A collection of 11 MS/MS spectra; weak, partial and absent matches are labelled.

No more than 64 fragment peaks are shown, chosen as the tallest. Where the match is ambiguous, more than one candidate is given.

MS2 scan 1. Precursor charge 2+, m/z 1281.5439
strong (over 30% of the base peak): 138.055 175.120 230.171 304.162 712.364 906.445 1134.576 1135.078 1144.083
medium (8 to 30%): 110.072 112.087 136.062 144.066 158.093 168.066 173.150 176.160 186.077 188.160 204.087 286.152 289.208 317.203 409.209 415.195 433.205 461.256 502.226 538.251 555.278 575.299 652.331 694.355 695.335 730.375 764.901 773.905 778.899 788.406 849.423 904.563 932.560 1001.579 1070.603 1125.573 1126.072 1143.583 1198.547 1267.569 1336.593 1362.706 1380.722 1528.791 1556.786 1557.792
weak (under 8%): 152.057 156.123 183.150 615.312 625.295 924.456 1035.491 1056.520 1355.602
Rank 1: (tmt)-SGSNK(tmt)S(ph)S(ph)YEGHPLS(ph)EER
Conf.: 0.95
Intensity explained: 49% | Bonds covered: 7 of 16 | Source protein: Secretogranin-1 (Chgb, P16014) | Taxon: Mus musculus | Measured neutral mass: 2561.073 Da
Assigned peaks:
- immonium H, 110.07
- immonium R-17, 112.09
- y1-17, 158.09
- y1, 175.12
- tag ion, 230.17
- y2-18, 286.15
- a1, 289.21
- y2, 304.16
- b1, 317.20
- y3-18, 415.20
- y3, 433.21
- b3, 461.26
- y4-98, 502.23
- b4, 575.30
- y5-98, 615.31
- y6-98, 712.36
- y7-98, 849.42
- a5, 904.56
- y8-98, 906.45
- b5, 932.56
- b6-98, 1001.58
- y9-98, 1035.49
- y10-98, 1198.55

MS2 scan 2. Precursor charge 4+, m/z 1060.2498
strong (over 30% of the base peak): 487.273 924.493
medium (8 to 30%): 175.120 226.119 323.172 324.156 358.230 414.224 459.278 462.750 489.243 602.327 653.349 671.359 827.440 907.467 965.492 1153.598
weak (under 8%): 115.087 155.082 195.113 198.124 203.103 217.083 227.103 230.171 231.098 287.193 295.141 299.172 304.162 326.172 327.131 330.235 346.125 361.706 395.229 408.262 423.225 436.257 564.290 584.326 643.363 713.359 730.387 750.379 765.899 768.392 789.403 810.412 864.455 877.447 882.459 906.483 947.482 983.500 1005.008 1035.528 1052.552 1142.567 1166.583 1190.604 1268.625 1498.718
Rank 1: (tmt)-GAEPSPGGT(ph)PQPSRPGS(ph)PTGPPEVITEDTQPPQLGQER
Conf.: 0.75
Close rivals: (tmt)-GAEPSPGGT(ph)PQPSRPGSPT(ph)GPPEVITEDTQPPQLGQER (confidence 0.10)
Source protein: B-cell CLL/lymphoma 7 protein family member C (Bcl7c, O08664) | Taxon: Mus musculus | Measured neutral mass: 4236.970 Da
Assigned peaks, taking the likeliest candidate:
- internal PG, 155.08
- y1, 175.12
- internal PP, 195.11
- internal PQ-28, 198.12
- internal TE-28, 203.10
- internal DT, 217.08
- internal PQ, 226.12
- internal EP, 227.10
- tag ion, 230.17
- internal TE, 231.10
- b1, 287.19
- internal QLG, 299.17
- y2, 304.16
- internal PQP, 323.17
- internal PPE, 324.16
- internal PEV, 326.17
- a2, 330.24
- internal TED, 346.13
- b2, 358.23
- y7^2, 414.22
- internal PPEV, 423.23
- internal PPQL, 436.26
- a3, 459.28
- y8^2, 462.75
- b3, 487.27
- y4, 489.24
- b4, 584.33
- y5, 602.33
- a5, 643.36
- b5-18, 653.35
- b5, 671.36
- y6-17, 713.36
- y6, 730.39
- b14-98^2, 765.90
- y7-17, 810.41
- y7, 827.44
- b8, 882.46
- y8-18, 906.48
- y8-17, 907.47
- y8, 924.49
- b9-98, 965.49
- y9-17, 1035.53
- y9, 1052.55
- y10, 1153.60
- b11-98, 1190.60
- y11, 1268.63
- y13, 1498.72

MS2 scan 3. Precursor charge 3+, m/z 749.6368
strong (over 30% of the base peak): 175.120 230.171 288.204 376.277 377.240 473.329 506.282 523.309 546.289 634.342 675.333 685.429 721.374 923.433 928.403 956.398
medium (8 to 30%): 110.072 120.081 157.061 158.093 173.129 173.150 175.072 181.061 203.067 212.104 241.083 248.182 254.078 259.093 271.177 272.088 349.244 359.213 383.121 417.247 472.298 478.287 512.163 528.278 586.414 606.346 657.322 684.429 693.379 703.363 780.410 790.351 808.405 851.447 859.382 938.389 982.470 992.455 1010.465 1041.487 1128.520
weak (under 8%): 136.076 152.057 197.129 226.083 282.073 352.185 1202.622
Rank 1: (tmt)-FEQSSDSIS(ph)S(ph)DEEELR
Conf.: 0.95
Intensity explained: 64% | Bonds covered: 12 of 15 | Source protein: RUN domain-containing protein 3B (Rundc3b, Q6PDC0) | Taxon: Mus musculus | Measured neutral mass: 2245.889 Da
Assigned peaks:
- immonium F, 120.08
- internal SS-18, 157.06
- y1-17, 158.09
- internal SS, 175.07
- y1, 175.12
- internal SD, 203.07
- tag ion, 230.17
- internal EE-18, 241.08
- internal EE, 259.09
- y2-17, 271.18
- y2, 288.20
- a1, 349.24
- b1, 377.24
- y3, 417.25
- a2, 478.29
- b2, 506.28
- y4-18, 528.28
- y4, 546.29
- a3, 606.35
- b3, 634.34
- y5-18, 657.32
- y5, 675.33
- a4, 693.38
- b4-18, 703.36
- b4, 721.37
- a5, 780.41
- b5, 808.41
- y7-98, 859.38
- b6, 923.43
- a7, 982.47
- b7-18, 992.46
- b7, 1010.47

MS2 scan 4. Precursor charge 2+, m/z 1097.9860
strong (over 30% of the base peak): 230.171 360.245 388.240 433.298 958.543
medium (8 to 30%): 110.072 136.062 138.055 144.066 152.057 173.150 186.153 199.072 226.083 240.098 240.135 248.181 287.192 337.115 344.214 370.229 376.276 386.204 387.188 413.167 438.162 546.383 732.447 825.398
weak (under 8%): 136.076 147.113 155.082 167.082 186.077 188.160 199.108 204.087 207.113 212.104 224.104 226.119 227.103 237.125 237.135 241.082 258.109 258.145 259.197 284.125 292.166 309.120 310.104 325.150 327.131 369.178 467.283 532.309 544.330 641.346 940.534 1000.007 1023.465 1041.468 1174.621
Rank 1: (tmt)-GTPS(ph)SS(ph)DSEPEGELGK(tmt)
Conf.: 0.40
Close rivals: (tmt)-GTPSS(ph)S(ph)DSEPEGELGK(tmt) (confidence 0.30); (tmt)-GT(ph)PSSS(ph)DSEPEGELGK(tmt) (confidence 0.10); (tmt)-GTPS(ph)S(ph)SDSEPEGELGK(tmt) (confidence 0.05)
Source protein: Hepatoma-derived growth factor-related protein 2 (Hdgfl2, Q3UMU9) | Taxon: Mus musculus | Measured neutral mass: 2193.957 Da
Assigned peaks, taking the likeliest candidate:
- tag ion, 230.17
- a1, 259.20
- internal PEG, 284.13
- b1, 287.19
- a2, 360.25
- b2-18, 370.23
- y1, 376.28
- b2, 388.24
- internal EPEG, 413.17
- y2, 433.30
- b3-18, 467.28
- y3, 546.38
- b5-98, 641.35
- y5, 732.45
- y7-18, 940.53
- y7, 958.54
- y9, 1174.62

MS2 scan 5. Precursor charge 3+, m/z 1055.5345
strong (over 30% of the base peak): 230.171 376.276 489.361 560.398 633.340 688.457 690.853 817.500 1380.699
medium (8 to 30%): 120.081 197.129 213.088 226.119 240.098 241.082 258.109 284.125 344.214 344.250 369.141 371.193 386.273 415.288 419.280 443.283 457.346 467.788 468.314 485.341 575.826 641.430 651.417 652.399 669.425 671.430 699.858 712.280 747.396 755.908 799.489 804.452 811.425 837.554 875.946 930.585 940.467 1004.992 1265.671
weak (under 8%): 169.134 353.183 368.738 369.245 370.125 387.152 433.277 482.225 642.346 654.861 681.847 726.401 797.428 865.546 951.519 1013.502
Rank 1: (tmt)-RVPSPVS(ph)SEDDLQEEEQLEQAIK(tmt)
Conf.: 0.90
Close rivals: (tmt)-RVPSPVSS(ph)EDDLQEEEQLEQAIK(tmt) (confidence 0.10)
Intensity explained: 78% | Bonds covered: 10 of 22 | Source protein: Secretogranin-2 (Scg2, Q03517) | Taxon: Mus musculus | Measured neutral mass: 3163.582 Da
Assigned peaks, taking the likeliest candidate:
- internal VP-28, 169.13
- internal VP, 197.13
- tag ion, 230.17
- internal QE-18, 240.10
- internal QE, 258.11
- internal LQE-18, 353.18
- internal QEE-18, 369.14
- internal LQE, 371.19
- y1, 376.28
- b1, 386.27
- internal QEE, 387.15
- b6^2, 433.28
- a2, 457.35
- b7-98^2, 467.79
- b2-17, 468.31
- b2, 485.34
- y2, 489.36
- y3, 560.40
- b9-98^2, 575.83
- b10-98^2, 633.34
- a4, 641.43
- b4-18, 651.42
- b4-17, 652.40
- b4, 669.43
- y4-17, 671.43
- y4, 688.46
- b11-98^2, 690.85
- b12-98^2, 747.40
- y5-18, 799.49
- b13-98^2, 811.43
- y5, 817.50
- a6, 837.55
- b6, 865.55
- b14-98^2, 875.95
- y6, 930.59
- b15-98^2, 940.47
- b16-98^2, 1004.99
- b10-98, 1265.67
- b11-98, 1380.70

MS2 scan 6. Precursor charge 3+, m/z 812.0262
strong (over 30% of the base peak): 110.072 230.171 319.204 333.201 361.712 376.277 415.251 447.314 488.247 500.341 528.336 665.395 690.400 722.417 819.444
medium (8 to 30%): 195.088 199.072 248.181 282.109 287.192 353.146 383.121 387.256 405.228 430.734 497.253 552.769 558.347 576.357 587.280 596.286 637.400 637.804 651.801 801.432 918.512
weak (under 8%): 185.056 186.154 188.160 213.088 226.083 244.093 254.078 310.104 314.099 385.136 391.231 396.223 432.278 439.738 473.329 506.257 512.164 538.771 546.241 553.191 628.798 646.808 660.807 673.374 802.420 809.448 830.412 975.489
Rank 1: (tmt)-GQLHGSS(ph)DES(ph)EVENEAK(tmt)
Conf.: 0.85
Close rivals: (tmt)-GQLHGS(ph)SDES(ph)EVENEAK(tmt) (confidence 0.15)
Intensity explained: 74% | Bonds covered: 13 of 16 | Source protein: U3 small nucleolar RNA-associated protein 18 homolog (Utp18, Q5SSI6) | Taxon: Mus musculus | Measured neutral mass: 2433.057 Da
Assigned peaks, taking the likeliest candidate:
- immonium H, 110.07
- internal HG, 195.09
- internal EN-18, 226.08
- tag ion, 230.17
- internal EN, 244.09
- b1, 287.19
- b4^2, 333.20
- b5^2, 361.71
- y1, 376.28
- a2, 387.26
- b6-18^2, 396.22
- b6^2, 405.23
- b2, 415.25
- b7-98^2, 439.74
- y2, 447.31
- b8-98^2, 497.25
- a3, 500.34
- b3, 528.34
- b8^2, 546.24
- y3-18, 558.35
- y3, 576.36
- a4, 637.40
- b4, 665.40
- y4-17, 673.37
- y4, 690.40
- b5, 722.42
- y5-18, 801.43
- y5-17, 802.42
- b6, 809.45
- y5, 819.44
- y6, 918.51

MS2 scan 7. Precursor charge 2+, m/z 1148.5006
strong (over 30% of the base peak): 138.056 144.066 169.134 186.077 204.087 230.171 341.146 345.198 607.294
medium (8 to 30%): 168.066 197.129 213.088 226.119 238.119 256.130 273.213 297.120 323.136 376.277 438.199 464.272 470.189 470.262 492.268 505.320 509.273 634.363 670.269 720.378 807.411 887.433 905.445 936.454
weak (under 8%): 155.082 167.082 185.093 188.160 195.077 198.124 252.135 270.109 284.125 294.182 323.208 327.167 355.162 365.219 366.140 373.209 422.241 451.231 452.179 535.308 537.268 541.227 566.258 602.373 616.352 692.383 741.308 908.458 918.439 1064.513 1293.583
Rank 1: (tmt)-DFDISEQNDS(ph)SDEEK(tmt)
Conf.: 0.60
Close rivals: (tmt)-DFDISEQNDSS(ph)DEEK(tmt) (confidence 0.40)
Source protein: DnaJ homolog subfamily C member 1 (Dnajc1, Q61712) | Taxon: Mus musculus | Measured neutral mass: 2294.987 Da
Assigned peaks, taking the likeliest candidate:
- tag ion, 230.17
- b1, 345.20
- y1, 376.28
- a2, 464.27
- b2, 492.27
- y2, 505.32
- b3, 607.29
- y3-18, 616.35
- y3, 634.36
- a4, 692.38
- b4, 720.38
- b5, 807.41
- y6-98, 905.45
- a6, 908.46
- b6-18, 918.44
- b6, 936.45
- b7, 1064.51
- b9, 1293.58

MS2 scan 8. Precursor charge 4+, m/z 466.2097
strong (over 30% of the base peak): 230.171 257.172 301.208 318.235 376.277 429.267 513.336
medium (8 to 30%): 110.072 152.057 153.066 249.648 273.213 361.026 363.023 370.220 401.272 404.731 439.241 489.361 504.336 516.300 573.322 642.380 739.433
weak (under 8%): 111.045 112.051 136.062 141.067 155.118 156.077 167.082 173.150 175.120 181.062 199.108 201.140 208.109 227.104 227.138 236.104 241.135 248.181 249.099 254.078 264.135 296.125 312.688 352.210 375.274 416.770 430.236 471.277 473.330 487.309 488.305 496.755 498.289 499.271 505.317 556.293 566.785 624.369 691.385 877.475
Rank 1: (tmt)-AQSGTDS(ph)S(ph)PEHK(tmt)
Conf.: 0.65
Close rivals: (tmt)-AQSGT(ph)DSS(ph)PEHK(tmt) (confidence 0.25)
Source protein: Serine/arginine repetitive matrix protein 2 (Srrm2, Q8BTI8) | Taxon: Mus musculus | Measured neutral mass: 1860.810 Da
Assigned peaks, taking the likeliest candidate:
- immonium H, 110.07
- internal PE-28, 199.11
- internal PE, 227.10
- tag ion, 230.17
- y2^2, 257.17
- a1, 273.21
- b1, 301.21
- y3-18^2, 312.69
- y4^2, 370.22
- y1, 376.28
- a2, 401.27
- y5-98^2, 404.73
- b2, 429.27
- a3, 488.31
- b3-18, 498.29
- b3-17, 499.27
- y2, 513.34
- b3, 516.30
- b4-17, 556.29
- b4, 573.32
- y3-18, 624.37
- y3, 642.38
- y4, 739.43

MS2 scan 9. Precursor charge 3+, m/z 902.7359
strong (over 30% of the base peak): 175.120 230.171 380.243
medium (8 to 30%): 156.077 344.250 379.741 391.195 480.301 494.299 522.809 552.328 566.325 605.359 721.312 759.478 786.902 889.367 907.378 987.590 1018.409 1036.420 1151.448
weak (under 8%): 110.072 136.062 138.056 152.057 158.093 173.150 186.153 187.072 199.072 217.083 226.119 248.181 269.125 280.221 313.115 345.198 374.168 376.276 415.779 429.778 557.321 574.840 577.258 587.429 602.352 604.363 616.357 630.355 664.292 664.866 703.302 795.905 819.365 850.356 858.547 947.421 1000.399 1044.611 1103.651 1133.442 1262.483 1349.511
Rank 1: (tmt)-K(tmt)GDVEGSQS(ph)Q(deam)DEGEGSGESER
Conf.: 0.95
Intensity explained: 72% | Bonds covered: 16 of 20 | Source protein: Structural maintenance of chromosomes protein 3 (Smc3, Q9CW03) | Taxon: Mus musculus | Measured neutral mass: 2705.186 Da
Assigned peaks:
- y1-17, 158.09
- y1, 175.12
- internal EG, 187.07
- internal ES-18, 199.07
- internal ES, 217.08
- tag ion, 230.17
- y3-17, 374.17
- b3^2, 380.24
- y3, 391.20
- b4^2, 429.78
- b5^2, 494.30
- b6^2, 522.81
- b7-18^2, 557.32
- b7^2, 566.33
- y5, 577.26
- b1, 587.43
- b8^2, 630.36
- y6, 664.29
- b9-98^2, 664.87
- y7-18, 703.30
- y7, 721.31
- b3, 759.48
- b11-98^2, 786.90
- y8, 850.36
- b4, 858.55
- y9-18, 889.37
- y9, 907.38
- b5, 987.59
- y10-18, 1018.41
- y10, 1036.42
- b6, 1044.61
- y11-18, 1133.44
- y11, 1151.45
- y12-18, 1262.48
- y13-98, 1349.51

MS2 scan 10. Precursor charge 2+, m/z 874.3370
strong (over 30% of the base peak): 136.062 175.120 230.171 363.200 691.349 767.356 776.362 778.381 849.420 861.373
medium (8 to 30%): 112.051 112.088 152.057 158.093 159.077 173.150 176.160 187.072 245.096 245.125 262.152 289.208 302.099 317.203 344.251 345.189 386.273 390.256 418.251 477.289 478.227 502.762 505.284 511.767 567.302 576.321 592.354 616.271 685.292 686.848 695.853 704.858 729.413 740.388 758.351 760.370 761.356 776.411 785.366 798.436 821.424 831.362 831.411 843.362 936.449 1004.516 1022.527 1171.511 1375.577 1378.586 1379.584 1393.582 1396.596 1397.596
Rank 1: (tmt)-STSADSASS(ph)S(ph)DTSR
Conf.: 0.80
Close rivals: (tmt)-STSADSAS(ph)SS(ph)DTSR (confidence 0.05); (tmt)-STSADSAS(ph)S(ph)SDTSR (confidence 0.05)
Source protein: Serine/arginine repetitive matrix protein 2 (Srrm2, Q8BTI8) | Taxon: Mus musculus | Measured neutral mass: 1746.659 Da
Assigned peaks, taking the likeliest candidate:
- immonium R-17, 112.09
- y1-17, 158.09
- internal SA, 159.08
- y1, 175.12
- internal AD, 187.07
- tag ion, 230.17
- y2-17, 245.13
- y2, 262.15
- a1, 289.21
- b1, 317.20
- y3-18, 345.19
- y3, 363.20
- a2, 390.26
- b2, 418.25
- a3, 477.29
- y4, 478.23
- b3, 505.28
- b4, 576.32
- b5, 691.35
- b6-18, 760.37
- b6, 778.38
- a7, 821.42
- b7-18, 831.41
- b7, 849.42
- b8, 936.45

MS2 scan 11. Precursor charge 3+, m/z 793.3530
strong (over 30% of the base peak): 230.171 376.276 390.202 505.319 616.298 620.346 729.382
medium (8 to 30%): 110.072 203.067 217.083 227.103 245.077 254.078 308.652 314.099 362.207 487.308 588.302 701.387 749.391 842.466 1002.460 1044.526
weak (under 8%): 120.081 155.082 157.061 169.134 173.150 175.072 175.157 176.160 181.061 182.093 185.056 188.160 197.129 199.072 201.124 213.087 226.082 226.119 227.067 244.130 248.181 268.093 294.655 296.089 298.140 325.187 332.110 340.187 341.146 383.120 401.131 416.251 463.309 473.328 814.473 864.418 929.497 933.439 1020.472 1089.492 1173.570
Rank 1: (tmt)-C(cam)PEILSDESSS(ph)DEDEK(tmt)
Conf.: 0.70
Close rivals: (tmt)-C(cam)PEILSDESS(ph)SDEDEK(tmt) (confidence 0.20); (tmt)-C(cam)PEILSDES(ph)SSDEDEK(tmt) (confidence 0.10)
Source protein: Protein DEK (Dek, Q7TNV0) | Taxon: Mus musculus | Measured neutral mass: 2377.037 Da
Assigned peaks, taking the likeliest candidate:
- internal SS-18, 157.06
- internal SS, 175.07
- internal SD-18, 185.06
- internal ES-18, 199.07
- internal LS, 201.12
- internal SD, 203.07
- internal ES, 217.08
- internal DE-18, 227.07
- internal PE, 227.10
- tag ion, 230.17
- internal DE, 245.08
- internal SDE-18, 314.10
- internal SDE, 332.11
- internal PEI, 340.19
- a1, 362.21
- y1, 376.28
- b1, 390.20
- y2-18, 487.31
- y2, 505.32
- a3, 588.30
- b3, 616.30
- y3, 620.35
- a4, 701.39
- b4, 729.38
- y4, 749.39
- a5, 814.47
- b5, 842.47
- y5, 864.42
- b6, 929.50
- y6-98, 933.44
- y7-98, 1020.47
- b7, 1044.53
- b8, 1173.57

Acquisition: Source organism: Mus musculus. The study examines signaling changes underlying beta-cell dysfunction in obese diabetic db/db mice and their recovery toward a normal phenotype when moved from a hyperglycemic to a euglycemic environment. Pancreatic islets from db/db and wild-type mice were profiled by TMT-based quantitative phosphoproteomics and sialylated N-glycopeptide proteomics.